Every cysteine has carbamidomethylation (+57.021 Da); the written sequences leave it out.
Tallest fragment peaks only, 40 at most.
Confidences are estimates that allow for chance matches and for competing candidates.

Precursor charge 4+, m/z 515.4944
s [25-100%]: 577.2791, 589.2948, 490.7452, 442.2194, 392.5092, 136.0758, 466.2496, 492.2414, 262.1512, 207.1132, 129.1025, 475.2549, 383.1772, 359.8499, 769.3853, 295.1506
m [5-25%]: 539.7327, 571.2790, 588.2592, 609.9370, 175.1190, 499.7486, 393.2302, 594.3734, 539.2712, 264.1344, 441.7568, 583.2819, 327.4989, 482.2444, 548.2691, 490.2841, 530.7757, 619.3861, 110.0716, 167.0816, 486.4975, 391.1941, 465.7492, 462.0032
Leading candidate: KRKHS[+79.9663]PS[+79.9663]PPPPTPTESR, 75%; KRKHS[+79.9663]PSPPPPT[+79.9663]PTESR, 15%; KRKHSPS[+79.9663]PPPPT[+79.9663]PTESR, 5%
The peaks do not settle the modification site.
From protein: SWI/SNF complex subunit SMARCC1 (SMARCC1, Q92922) | Residues: 324-340 | Organism: Homo sapiens | Neutral mass: 2057.948 Da
Ion assignments under the best match:
  110.0716 immonium H
  175.1190 y1
  262.1512 y2
  295.1506 y5(2+)
  391.1941 y3
  392.5092 b9(3+)
  442.2194 b7-98(2+)
  482.2444 y9-18(2+)
  490.7452 b8-98(2+)
  492.2414 y4
  530.7757 y10-18(2+)
  539.2712 b9-98(2+)
  539.7327 b8(2+)
  571.2790 y5-18
  588.2592 b9(2+)
  589.2948 y5
  769.3853 y7-18

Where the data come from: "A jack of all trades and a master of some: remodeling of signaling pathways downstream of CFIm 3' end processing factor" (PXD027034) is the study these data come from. Species sampled: Homo sapiens. Source instrument: Q Exactive HF.